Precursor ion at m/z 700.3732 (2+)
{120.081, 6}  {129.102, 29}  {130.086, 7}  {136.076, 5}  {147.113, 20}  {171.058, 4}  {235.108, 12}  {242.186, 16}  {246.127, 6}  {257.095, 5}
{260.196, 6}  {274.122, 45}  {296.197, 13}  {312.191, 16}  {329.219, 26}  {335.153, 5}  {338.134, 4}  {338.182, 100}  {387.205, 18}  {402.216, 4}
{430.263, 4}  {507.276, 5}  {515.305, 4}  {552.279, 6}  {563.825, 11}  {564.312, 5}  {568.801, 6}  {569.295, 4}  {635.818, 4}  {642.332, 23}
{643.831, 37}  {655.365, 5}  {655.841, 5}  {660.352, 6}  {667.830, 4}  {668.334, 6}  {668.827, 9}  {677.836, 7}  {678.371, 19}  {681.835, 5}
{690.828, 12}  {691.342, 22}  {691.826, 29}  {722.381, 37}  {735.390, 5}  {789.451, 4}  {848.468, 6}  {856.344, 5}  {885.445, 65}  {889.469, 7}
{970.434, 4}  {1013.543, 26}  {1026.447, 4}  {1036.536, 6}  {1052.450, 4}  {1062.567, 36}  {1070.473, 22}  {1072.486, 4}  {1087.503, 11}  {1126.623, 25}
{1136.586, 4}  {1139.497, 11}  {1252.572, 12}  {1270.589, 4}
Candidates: {"IC[+57.0215]LKYGIVDYR": "very strong"}
Calculated monoisotopic mass: 1398.7330 Da
Precursor mass error: -0.8 ppm
Matched intensity: 54%
Backbone bonds with an ion: 8 of 10
Order not fixed by the main ion series: V8-D9, Y10-R11
Ions assigned:
y2	338.18
y4	552.28
y6	722.38
y7	885.45
y8	1013.54
y8²⁺	507.28
y9	1126.62
y9²⁺	563.83
y10²⁺	643.83
b2	274.12
b3	387.21
b4	515.31
b5	678.37
b6	735.39
b7	848.47
b9	1062.57
b5-H2O	660.35
a2	246.13
internal LK	242.19
internal C[+57.0215]LK	402.22
Y immonium	136.08

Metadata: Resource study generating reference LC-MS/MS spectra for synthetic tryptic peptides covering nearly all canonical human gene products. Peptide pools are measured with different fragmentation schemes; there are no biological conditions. Sample conditions: run type: standard. Fragmentation mode: HCD. Material: synthetic peptides.